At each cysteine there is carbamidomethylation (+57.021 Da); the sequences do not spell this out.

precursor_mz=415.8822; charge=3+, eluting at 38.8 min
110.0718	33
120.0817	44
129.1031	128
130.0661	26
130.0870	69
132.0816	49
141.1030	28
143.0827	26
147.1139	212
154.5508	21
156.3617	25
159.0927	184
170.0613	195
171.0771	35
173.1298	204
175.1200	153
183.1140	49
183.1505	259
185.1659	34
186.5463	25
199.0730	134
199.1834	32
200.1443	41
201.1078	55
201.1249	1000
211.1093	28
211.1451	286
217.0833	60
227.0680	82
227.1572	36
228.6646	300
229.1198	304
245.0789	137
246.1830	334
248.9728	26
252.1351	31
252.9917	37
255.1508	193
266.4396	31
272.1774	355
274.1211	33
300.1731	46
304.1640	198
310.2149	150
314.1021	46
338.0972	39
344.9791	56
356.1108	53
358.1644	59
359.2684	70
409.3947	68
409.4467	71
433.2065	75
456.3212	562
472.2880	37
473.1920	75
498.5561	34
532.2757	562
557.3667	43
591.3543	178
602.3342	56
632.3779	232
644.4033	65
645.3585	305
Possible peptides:
* DLEDESTPIVK - 0.99
Chemical formula: C53H88N12O22
Matched intensity: 40%
Backbone bonds with an ion: 9 of 10
Source protein: Endoplasmic reticulum transmembrane helix translocase (ATP13A1, Q9HD20)
Location: 940-950
Organism: Homo sapiens
Measured neutral mass: 1244.625 Da
Order not shown by the fragments: D1-L2
Annotated peaks:
- y1, 147.1139
- y2, 246.1830
- y3, 359.2684
- y4, 456.3212
- y4(2+), 228.6646
- y5, 557.3667
- y6, 644.4033
- b2, 229.1198
- b3, 358.1644
- b4, 473.1920
- y1-H2O, 129.1031
- y1-NH3, 130.0870
- b2-H2O, 211.1093
- a2, 201.1249
- int. PIV, 310.2149

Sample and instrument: Biological source: Homo sapiens. Enzymatic digestion was performed using trypsin. Fragmentation | HCD.